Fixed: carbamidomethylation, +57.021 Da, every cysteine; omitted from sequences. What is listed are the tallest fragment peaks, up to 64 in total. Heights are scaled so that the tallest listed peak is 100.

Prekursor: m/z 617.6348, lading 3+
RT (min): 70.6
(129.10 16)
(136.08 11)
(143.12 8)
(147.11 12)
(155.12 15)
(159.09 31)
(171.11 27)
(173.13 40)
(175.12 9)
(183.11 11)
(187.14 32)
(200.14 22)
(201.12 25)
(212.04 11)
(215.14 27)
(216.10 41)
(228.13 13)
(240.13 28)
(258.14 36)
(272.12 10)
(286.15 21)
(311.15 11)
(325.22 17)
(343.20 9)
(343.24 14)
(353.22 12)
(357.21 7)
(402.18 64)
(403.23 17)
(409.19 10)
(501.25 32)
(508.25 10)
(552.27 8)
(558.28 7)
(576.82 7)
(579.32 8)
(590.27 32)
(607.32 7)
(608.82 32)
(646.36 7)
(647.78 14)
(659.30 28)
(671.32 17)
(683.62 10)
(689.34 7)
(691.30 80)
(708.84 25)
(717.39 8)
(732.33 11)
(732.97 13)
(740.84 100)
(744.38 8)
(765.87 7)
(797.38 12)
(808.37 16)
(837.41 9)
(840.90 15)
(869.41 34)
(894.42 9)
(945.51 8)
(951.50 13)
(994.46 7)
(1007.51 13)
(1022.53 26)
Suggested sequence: LGSIVSDGQWHYVSM(ox)R - confident
Elemental formula: C81H123N23O25S; Calculated monoisotopic mass: 1849.8781 Da; Matched intensity: 55%; Bond coverage: 13 of 15; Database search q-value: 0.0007; Measured neutral mass: 1849.883 Da; Order not shown by the fragments: G8-Q9, S14-M15
Ions assigned:
m/z 175.12: y1 +R
m/z 409.19: y3 +SM(ox)
m/z 508.25: y4 +V
m/z 671.32: y5 +Y
m/z 808.37: y6 +H
m/z 994.46: y7 +W
m/z 590.27: y9^2 +GQ
m/z 647.78: y10^2 +D
m/z 691.30: y11^2 +S
m/z 740.84: y12^2 +V
m/z 797.38: y13^2 +I
m/z 840.90: y14^2 +S
m/z 869.41: y15^2 +G
m/z 171.11: b2 +LG
m/z 258.14: b3 +S
m/z 607.32: y5-CH4SO
m/z 744.38: y6-CH4SO
m/z 558.28: y9-CH4SO^2
m/z 659.30: y11-CH4SO^2
m/z 708.84: y12-CH4SO^2
m/z 732.33: y12-NH3^2
m/z 837.41: y15-CH4SO^2
m/z 240.13: b3-H2O
m/z 353.22: b4-H2O
m/z 143.12: a2
m/z 173.13: internal SI-CO
m/z 183.11: internal SI-H2O
m/z 201.12: internal SI
m/z 357.21: internal GSIV
m/z 136.08: immonium Y
m/z 159.09: immonium W

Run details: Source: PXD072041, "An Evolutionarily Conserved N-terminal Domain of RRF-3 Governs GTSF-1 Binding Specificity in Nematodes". Species listed for the study: Caenorhabditis briggsae and Pristionchus pacificus. Sample details: material: whole animals (gravid adults); genotype: wild type; treatment: IgG control (rabbit IgG); time: adult; extract: immunoprecipitation. The enzyme used for digestion was trypsin. Instrument: Q Exactive Plus; fragmentation: HCD.